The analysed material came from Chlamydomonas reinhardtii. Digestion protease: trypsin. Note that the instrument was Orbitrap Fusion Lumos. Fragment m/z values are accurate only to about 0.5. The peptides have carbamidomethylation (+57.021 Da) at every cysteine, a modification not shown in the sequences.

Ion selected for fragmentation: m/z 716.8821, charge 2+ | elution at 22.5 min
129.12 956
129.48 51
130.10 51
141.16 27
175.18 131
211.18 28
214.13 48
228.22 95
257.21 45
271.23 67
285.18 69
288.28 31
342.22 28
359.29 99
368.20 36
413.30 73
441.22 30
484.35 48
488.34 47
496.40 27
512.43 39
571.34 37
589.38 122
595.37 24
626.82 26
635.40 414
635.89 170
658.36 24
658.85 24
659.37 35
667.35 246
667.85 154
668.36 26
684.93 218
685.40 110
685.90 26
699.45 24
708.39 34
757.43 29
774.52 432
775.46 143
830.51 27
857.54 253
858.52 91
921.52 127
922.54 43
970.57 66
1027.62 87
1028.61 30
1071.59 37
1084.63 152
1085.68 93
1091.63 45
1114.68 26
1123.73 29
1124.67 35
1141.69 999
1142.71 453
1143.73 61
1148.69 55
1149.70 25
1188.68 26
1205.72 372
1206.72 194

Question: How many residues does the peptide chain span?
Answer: The peptide has 14 residues.

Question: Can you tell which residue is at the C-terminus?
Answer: Arginine [R].

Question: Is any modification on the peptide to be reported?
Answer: Yes, the peptide is modified: oxidation on M7.

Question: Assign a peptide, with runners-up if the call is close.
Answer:
* VKGGGLM[+15.9949]GQTEAIR	0.99

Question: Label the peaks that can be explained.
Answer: 175.18 -> y1, 288.28 -> y2, 359.29 -> y3, 488.34 -> y4, 589.38 -> y5, 774.52 -> y7, 921.52 -> y8, 1091.63 -> y10, 1148.69 -> y11, 1205.72 -> y12, 667.35 -> y13++, 228.22 -> b2, 285.18 -> b3, 512.43 -> b6, 659.37 -> b7, 271.23 -> y2-NH3, 571.34 -> y5-H2O, 757.43 -> y7-NH3, 1188.68 -> y12-NH3, 211.18 -> b2-NH3, 257.21 -> a3, 484.35 -> a6, 775.46 -> y7 iso1, 922.54 -> y8 iso1, 1149.70 -> y11 iso1, 1206.72 -> y12 iso1